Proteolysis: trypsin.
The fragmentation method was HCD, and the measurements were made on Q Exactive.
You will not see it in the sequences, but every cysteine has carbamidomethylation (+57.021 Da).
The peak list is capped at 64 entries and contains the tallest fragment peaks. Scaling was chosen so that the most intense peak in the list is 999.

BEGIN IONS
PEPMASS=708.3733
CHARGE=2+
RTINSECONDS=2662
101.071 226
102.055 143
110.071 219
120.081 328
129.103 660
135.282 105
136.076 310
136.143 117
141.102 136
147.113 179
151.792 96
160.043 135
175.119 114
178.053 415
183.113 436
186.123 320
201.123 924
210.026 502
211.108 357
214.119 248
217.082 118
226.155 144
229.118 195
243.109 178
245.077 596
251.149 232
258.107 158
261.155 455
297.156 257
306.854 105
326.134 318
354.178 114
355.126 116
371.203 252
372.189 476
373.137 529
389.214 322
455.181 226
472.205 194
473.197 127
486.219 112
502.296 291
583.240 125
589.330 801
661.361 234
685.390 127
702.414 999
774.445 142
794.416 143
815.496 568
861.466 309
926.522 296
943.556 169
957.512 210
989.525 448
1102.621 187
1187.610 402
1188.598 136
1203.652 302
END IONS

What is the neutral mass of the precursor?
The calculation (m/z − 1.00728) × 2 returns 1414.732 Da.

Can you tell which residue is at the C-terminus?
Lysine, written K.

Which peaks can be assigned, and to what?
Q immonium 101.071; a1 102.055; y1-H2O 129.103; y1 147.113; a2 201.123; b2-H2O 211.108; internal DE-CO 217.082; b2 229.118; internal QN 243.109; internal DE 245.077; internal EQ 258.107; y2 261.155; b3-H2O 326.134; internal DEQ-H2O 355.126; y3-H2O 371.203; y3-NH3 372.189; internal DEQ 373.137; y3 389.214; b4-H2O 455.181; internal VDEQ 472.205; internal DEQI 486.219; y4 502.296; b5-H2O 583.240; y5 589.330; y6-NH3 685.390; y6 702.414; y7 815.496; y8-NH3 926.522; y8 943.556

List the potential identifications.
EVDEQILSIQNK
Confidence in the match: secure, 99%

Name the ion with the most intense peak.
For m/z 702.414, the assignment is y6: the last 6 residues (LSIQNK), charge 1+.

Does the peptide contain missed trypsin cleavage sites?
Missed cleavages: none.

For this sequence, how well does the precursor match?
Error in ppm: +1.2 (calculated m/z 708.3725).